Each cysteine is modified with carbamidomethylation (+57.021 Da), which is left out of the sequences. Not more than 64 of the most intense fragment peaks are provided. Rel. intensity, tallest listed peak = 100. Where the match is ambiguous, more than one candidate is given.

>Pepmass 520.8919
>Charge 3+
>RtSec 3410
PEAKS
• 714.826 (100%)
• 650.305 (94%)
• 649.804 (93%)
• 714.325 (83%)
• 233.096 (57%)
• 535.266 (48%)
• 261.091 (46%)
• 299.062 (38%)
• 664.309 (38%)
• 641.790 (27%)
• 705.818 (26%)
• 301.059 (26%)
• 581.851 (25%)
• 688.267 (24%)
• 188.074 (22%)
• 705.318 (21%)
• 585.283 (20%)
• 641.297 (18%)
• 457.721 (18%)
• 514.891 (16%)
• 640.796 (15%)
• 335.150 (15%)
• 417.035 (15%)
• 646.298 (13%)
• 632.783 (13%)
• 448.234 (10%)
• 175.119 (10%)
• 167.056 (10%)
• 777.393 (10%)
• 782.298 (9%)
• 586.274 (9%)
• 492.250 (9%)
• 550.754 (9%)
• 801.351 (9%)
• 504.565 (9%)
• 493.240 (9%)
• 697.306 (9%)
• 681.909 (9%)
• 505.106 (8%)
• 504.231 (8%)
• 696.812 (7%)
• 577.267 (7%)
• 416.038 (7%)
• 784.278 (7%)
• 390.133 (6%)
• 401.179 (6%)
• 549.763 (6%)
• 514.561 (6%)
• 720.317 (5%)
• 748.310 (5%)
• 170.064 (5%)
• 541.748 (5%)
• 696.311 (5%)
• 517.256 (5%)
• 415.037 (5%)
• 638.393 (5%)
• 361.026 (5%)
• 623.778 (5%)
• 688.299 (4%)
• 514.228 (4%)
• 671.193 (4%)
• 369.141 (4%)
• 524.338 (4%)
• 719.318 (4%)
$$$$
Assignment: MEEADALIESLCR, carrying an aluminium ion in place of three protons (+23.958 Da) at an undetermined site (prob. 0.90)
Protein's organism: Homo sapiens
Precursor neutral mass: 1559.654 Da
Assignments: 175.119 [y1], 335.150 [y2], 448.234 [y3], 535.266 [y4], 664.309 [y5], 777.393 [y6], 550.754 [y9^2], 586.274 [y10^2], 261.091 [b2], 390.133 [b3], 671.193 [b6], 784.278 [b7], 517.256 [y4-18], 646.298 [y5-18], 541.748 [y9-18^2], 577.267 [y10-18^2], 641.790 [y11-18^2], 233.096 [a2], 514.891 [prec-18^3]

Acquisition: The sample comes from Homo sapiens. Sample details: treatment: in situ SDA crosslinking with UV; fraction: SEC fraction 8. Protein digestion was performed with trypsin. Mass spectrometer: Orbitrap Eclipse.